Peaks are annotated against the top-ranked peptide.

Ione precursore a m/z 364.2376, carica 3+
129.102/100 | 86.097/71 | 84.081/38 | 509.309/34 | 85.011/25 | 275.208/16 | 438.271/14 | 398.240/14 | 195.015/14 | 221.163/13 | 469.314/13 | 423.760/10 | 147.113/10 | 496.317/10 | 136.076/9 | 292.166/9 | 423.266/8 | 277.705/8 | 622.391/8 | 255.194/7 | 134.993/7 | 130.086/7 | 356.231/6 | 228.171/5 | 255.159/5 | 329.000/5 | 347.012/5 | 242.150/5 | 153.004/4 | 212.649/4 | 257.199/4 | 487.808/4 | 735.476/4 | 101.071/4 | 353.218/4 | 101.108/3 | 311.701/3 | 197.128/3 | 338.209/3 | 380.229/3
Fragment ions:
* 147.113 = y1
* 275.208 = y2
* 438.271 = y3
* 509.309 = y4
* 255.159 = y4^2+
* 622.391 = y5
* 311.701 = y5^2+
* 735.476 = y6
* 496.317 = y8^2+
* 228.171 = b2
* 356.231 = b3
* 469.314 = b4
* 129.102 = y1-H2O
* 130.086 = y1-NH3
* 257.199 = y2-H2O
* 423.760 = y7-NH3^2+
* 487.808 = y8-NH3^2+
* 242.150 = int. QL
* 292.166 = int. YK
* 84.081 = K-NH3 immonium
* 86.097 = L/I immonium
* 101.071 = Q immonium
* 101.108 = K immonium
* 136.076 = Y immonium
Candidate sequences:
1) VKQLLAYKK	confident, 99%
Calculated mass: 1089.6910 Da | Intensity explained: 75% | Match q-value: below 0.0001 | Protein: Large ribosomal subunit protein bL35 (rpmI, P66275) | Precursor neutral mass: 1089.691 Da

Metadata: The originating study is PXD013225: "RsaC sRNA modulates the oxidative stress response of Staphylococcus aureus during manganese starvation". Species sampled: Staphylococcus aureus. The sample: material: cytoplasmic proteins; method: label-free nanoLC-MS/MS. Protein digestion was performed with trypsin.